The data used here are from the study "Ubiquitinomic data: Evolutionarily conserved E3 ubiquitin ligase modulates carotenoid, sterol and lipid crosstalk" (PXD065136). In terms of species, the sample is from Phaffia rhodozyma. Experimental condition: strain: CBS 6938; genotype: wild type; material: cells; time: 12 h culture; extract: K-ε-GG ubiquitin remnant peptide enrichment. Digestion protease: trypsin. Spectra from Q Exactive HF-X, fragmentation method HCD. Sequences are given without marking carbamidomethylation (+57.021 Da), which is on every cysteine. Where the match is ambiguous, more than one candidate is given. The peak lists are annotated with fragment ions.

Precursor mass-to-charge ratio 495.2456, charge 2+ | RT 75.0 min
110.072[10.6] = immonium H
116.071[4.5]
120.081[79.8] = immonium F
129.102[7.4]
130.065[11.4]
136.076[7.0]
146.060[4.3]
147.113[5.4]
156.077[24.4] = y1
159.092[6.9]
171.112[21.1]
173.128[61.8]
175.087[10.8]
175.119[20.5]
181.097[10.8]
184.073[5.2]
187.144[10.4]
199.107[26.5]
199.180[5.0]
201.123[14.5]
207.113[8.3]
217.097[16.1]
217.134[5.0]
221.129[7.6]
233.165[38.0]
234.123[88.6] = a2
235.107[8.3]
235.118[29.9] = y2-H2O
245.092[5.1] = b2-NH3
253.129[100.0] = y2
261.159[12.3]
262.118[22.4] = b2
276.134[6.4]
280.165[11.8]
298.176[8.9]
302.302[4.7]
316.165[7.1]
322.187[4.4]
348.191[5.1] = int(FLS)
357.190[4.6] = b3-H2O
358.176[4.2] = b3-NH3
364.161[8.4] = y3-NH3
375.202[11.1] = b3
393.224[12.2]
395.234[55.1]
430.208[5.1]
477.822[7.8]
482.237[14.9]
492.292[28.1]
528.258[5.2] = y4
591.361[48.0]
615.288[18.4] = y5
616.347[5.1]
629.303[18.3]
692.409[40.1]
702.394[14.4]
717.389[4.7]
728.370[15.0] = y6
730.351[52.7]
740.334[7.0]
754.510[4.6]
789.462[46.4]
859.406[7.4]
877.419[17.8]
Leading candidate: NFLSFQPH, probability 98%
Mods: none | Chemical formula: C47H64N12O12 | Error: -0.0 ppm | Bonds covered: 5 of 7 | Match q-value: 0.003 | Source protein: Eukaryotic translation initiation factor 2A (A0A0F7SQ93) | Protein positions: 325-332 | Taxon: Phaffia rhodozyma | Neutral mass: 988.477 Da | Specificity: one end was not made by the enzyme